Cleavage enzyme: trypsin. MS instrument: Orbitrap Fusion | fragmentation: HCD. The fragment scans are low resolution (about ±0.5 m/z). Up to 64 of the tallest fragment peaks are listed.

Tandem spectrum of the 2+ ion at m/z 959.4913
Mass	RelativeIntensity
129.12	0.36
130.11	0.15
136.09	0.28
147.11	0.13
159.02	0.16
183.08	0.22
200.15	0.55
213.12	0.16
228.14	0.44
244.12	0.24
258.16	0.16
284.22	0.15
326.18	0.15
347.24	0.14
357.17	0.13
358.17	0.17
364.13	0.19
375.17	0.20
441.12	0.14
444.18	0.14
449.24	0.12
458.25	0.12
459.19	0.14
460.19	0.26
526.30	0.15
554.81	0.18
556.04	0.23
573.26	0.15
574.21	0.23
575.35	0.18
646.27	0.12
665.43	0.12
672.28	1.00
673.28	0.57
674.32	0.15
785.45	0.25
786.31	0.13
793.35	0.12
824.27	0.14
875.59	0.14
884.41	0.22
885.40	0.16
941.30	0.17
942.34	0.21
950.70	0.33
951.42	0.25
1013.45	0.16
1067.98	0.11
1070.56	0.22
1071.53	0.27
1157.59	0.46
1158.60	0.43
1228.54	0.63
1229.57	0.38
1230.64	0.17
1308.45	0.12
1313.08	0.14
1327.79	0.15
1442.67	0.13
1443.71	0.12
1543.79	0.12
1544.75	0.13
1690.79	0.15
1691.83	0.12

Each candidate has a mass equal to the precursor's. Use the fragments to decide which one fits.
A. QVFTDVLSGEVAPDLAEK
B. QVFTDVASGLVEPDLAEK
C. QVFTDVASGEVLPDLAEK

Answer: C
The number of matched b and y ions is 12 for A, 15 for B and 17 for C.

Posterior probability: 99%
Matched peaks:
y1: 147.11
y4: 460.19
y6: 672.28
y7: 785.45
y8: 884.41
y9: 1013.45
y10: 1070.56
y11: 1157.59
y12: 1228.54
y13: 1327.79
y14: 1442.67
y15: 1543.79
y16: 1690.79
b2: 228.14
b3: 375.17
y1-18: 129.12
y2-18: 258.16
b3-18: 357.17
b3-17: 358.17
b4-18: 458.25
b4-17: 459.19
b5-18: 573.26
b5-17: 574.21
a2: 200.15
y3 or a3: 347.24
precursor-18^2: 950.70
y6 iso1: 673.28
y7 iso1: 786.31
y8 iso1: 885.40
y12 iso1: 1229.57
y14 iso1: 1443.71
y15 iso1: 1544.75
y16 iso1: 1691.83